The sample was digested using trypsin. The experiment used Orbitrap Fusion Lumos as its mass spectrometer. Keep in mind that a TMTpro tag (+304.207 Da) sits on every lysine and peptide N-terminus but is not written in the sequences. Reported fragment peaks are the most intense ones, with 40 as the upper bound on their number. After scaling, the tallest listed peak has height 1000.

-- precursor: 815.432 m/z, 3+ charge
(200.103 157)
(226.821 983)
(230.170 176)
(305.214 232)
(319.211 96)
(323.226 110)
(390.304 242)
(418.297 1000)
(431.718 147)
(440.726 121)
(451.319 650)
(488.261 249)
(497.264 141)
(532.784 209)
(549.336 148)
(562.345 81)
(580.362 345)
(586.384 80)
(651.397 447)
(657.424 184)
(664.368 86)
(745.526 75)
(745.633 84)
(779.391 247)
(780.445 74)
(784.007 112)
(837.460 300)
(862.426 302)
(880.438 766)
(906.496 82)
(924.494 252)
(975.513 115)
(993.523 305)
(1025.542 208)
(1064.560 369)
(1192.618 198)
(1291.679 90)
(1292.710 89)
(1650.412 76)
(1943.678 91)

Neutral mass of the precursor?
2443.274 Da, found by subtracting 1.00728 from the m/z and multiplying the difference by 3.

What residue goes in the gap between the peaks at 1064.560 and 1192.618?
Gap: 128.058 | Match: glutamine (Q) | Residue mass: 128.059

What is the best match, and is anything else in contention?
LMDDTIAQVQTSGEAEK
Match confidence: confident, 99%

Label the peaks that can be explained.
200.103 int(AQ)
305.214 intact tag
390.304 a1
418.297 b1
451.319 y1
549.336 b2
580.362 y2
651.397 y3
664.368 b3
779.391 b4
780.445 y4
837.460 y5
862.426 b5-H2O
880.438 b5
924.494 y6
975.513 b6-H2O
993.523 b6
1025.542 y7
1064.560 b7
1192.618 b8
1291.679 b9

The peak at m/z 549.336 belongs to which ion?
The peak at m/z 549.336 is b2: the first 2 residues (LM), charge 1+.

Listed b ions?
b1, b2, b3, b4, b5, b6, b7, b8 and b9.